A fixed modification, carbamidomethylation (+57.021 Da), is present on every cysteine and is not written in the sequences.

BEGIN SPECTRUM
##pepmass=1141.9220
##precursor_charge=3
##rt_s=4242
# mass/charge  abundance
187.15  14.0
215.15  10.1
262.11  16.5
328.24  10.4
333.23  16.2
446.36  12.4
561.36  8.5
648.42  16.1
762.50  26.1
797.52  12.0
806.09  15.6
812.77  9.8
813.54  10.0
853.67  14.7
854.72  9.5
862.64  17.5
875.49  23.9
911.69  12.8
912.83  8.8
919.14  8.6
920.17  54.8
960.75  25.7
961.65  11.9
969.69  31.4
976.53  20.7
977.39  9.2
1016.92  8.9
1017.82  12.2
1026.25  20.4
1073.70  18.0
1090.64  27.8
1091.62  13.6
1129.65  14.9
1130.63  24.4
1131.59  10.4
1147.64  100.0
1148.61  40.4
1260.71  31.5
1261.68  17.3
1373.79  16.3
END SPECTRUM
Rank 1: TIQNNFFDSSKQEAIDVLLLGNTLNSDLADK
Conf.: 90%
Calculated mass: 3422.7205 Da
Error: +6.9 ppm
Intensity explained: 79%
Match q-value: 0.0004
From protein: Synaptojanin-1 (Synj1, Q8CHC4)
Residues: 462-492
Species: Mus musculus
Observed mass: 3422.744 Da
Order taken from the database: T1-I2, Q3-A14, D30-K31
Annotation: y2+ +DK = 262.11; y3+ +A = 333.23; y4+ +L = 446.36; y5+ +D = 561.36; y6+ +S = 648.42; y7+ +N = 762.50; y8+ +L = 875.49; y9+ +T = 976.53; y10+ +N = 1090.64; y11+ +G = 1147.64; y12+ +L = 1260.71; y13+ +L = 1373.79; b2+ +TI = 215.15; b14++ = 806.09; b15++ +I = 862.64; b16++ +D = 920.17; b17++ +V = 969.69; b18++ +L = 1026.25; y11-H2O+ = 1129.65; b15-H2O++ = 853.67; b17-H2O++ = 960.75; a2+ = 187.15; y9+ isotope = 977.39; y10+ isotope = 1091.62; y11+ isotope = 1148.61; y12+ isotope = 1261.68

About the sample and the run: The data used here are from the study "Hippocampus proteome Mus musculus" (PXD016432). The sample material stems from Mus musculus. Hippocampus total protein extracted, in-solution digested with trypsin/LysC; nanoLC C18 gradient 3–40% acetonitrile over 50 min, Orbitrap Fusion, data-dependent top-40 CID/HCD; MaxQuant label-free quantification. The protease here was trypsin. Instrument = Orbitrap Fusion ETD; fragmentation = HCD. The fragment scans are low resolution (about ±0.5 m/z).